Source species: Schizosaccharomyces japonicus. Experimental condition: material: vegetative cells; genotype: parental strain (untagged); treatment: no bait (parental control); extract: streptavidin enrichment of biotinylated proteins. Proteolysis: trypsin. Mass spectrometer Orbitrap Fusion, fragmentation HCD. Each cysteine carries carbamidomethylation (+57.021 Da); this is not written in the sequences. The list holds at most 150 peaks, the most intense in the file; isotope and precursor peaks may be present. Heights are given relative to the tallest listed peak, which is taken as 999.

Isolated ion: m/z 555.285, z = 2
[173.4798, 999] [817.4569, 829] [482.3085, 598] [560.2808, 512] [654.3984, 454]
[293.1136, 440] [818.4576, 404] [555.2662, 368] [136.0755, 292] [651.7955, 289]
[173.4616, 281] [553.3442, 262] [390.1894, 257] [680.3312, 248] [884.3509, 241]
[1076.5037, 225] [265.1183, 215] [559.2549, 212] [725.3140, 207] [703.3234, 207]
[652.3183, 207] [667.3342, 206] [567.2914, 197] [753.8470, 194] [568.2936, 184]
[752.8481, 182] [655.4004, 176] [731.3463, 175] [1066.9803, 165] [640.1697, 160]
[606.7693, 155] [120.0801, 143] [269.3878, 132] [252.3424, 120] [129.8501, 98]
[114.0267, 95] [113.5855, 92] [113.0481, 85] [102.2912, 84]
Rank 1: YEYTAPLPR (prob. 99%)
Molecular formula: C52H76N12O15; Calculated mass: 1108.5553 Da; Share of listed intensity explained: 37%; Backbone bonds with an ion: 5 of 8; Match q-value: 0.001; From protein: Dolichyl-diphosphooligosaccharide--protein glycosyltransferase subunit 1 (ost1, B6JX81); Protein's organism: Schizosaccharomyces japonicus; Observed mass: 1108.555 Da
Fragment matches: 136.0755 Imm-Y | 265.1183 a2 | 293.1136 b2 | 482.3085 y4 | 553.3442 y5 | 654.3984 y6 | 655.4004 y6 isotope | 725.3140 b6 | 817.4569 y7 | 818.4576 y7 isotope